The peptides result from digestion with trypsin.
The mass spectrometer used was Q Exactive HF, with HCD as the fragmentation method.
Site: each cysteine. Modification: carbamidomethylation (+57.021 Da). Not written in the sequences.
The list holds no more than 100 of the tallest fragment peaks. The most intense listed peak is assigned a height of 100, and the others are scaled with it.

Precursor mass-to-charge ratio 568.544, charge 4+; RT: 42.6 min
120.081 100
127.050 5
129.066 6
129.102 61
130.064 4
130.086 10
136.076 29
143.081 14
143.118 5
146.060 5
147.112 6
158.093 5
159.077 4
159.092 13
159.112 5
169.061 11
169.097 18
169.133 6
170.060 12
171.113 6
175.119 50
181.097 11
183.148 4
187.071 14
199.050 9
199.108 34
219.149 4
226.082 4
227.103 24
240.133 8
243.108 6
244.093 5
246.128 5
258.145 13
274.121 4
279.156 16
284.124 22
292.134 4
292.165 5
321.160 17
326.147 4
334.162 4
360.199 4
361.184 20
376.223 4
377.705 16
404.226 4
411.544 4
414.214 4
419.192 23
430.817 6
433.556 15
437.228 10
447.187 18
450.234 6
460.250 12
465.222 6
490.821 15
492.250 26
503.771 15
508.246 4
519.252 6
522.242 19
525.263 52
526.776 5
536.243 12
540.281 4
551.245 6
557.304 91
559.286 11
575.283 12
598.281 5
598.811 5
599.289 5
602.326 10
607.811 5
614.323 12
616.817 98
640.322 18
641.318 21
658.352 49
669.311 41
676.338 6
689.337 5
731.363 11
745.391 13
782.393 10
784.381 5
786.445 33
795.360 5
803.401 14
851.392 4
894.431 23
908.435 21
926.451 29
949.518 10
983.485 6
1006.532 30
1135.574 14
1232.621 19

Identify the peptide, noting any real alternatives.
AANAHGFISGLPEGYKTPVGER - near certain

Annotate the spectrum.
175.12 → y1
361.18 → y3
181.10 → y3^2
460.25 → y4
557.30 → y5
279.16 → y5^2
658.35 → y6
786.45 → y7
949.52 → y8
1006.53 → y9
503.77 → y9^2
1135.57 → y10
1232.62 → y11
616.82 → y11^2
411.54 → y11^3
745.39 → y14^2
143.08 → b2
465.22 → b5
522.24 → b6
669.31 → b7
782.39 → b8
926.45 → b10
158.09 → y1-NH3
540.28 → y5-NH3
641.32 → y6-NH3
559.29 → y10-H2O^2
607.81 → y11-H2O^2
908.44 → b10-H2O
437.23 → a5
143.12 → internal GL-CO
159.08 → internal EG-CO
169.06 → internal EG-H2O
171.11 → internal GL
187.07 → internal EG
199.11 → internal TP
227.10 → internal PE
240.13 → internal ISG-H2O
258.15 → internal ISG
284.12 → internal PEG
292.17 → internal YK
447.19 → internal PEGY
450.23 → internal GYKT
575.28 → internal PEGYK
120.08 → imm. F
136.08 → imm. Y

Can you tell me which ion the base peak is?
The peak at m/z 120.081 belongs to imm. F, i.e. the immonium ion of phenylalanine.

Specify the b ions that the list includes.
b2, b5, b6, b7, b8 and b10.

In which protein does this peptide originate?
ABC transporter B family member 19 (ABCB19, Q9LJX0), residues 1124 to 1145 (other genes whose proteins hold it: 3).

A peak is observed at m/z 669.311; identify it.
m/z 669.311: b7, the first 7 residues (AANAHGF), charge 1+.